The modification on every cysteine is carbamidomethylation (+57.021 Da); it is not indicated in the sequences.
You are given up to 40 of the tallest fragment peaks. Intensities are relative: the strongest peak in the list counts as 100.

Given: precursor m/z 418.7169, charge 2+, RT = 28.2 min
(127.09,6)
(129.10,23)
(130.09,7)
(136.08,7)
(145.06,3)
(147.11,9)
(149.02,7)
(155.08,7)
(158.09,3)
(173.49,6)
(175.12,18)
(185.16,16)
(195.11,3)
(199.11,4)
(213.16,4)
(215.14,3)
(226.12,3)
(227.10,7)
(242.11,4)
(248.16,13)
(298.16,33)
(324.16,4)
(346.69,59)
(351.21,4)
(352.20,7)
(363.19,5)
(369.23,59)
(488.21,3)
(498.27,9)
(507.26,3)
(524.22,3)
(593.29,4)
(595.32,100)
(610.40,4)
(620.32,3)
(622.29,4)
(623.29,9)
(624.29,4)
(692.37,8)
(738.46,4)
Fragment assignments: y1 at 175.12 | y3 at 369.23 | y4 at 498.27 | y5 at 595.32 | y5 2+ at 298.16 | y6 at 692.37 | y6 2+ at 346.69 | b2 at 145.06 | b3 at 242.11 | y1-NH3 at 158.09 | y3-H2O at 351.21 | y3-NH3 at 352.20 | int(GP-CO) at 127.09 | int(GP) at 155.08 | int(PP) at 195.11 | int(PE-CO) at 199.11 | int(PE) at 227.10 | int(PPE) at 324.16
What it could be:
1) SGPPEPPR - 99%
Bond coverage: 5 of 7
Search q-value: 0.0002
Taxon: Mus musculus
Precursor neutral mass: 835.419 Da
Residues the ladder does not order: S1-G2

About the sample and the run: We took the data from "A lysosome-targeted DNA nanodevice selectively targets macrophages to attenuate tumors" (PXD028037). Sample origin: Mus musculus. The study asks why tumor-associated macrophages cross-present antigens poorly, linking this to hyperactive lysosomal cysteine protease activity, and tests a lysosome-targeted DNA nanodevice (E64-DNA) that inhibits these proteases in mouse tumor models. Proteomics compared whole-cell lysates of M1 and M2 bone marrow-derived macrophages and sorted M1-like and M2-like tumor-associated macrophages. The protease here was trypsin. Instrument = Orbitrap Fusion Lumos; fragmentation = HCD.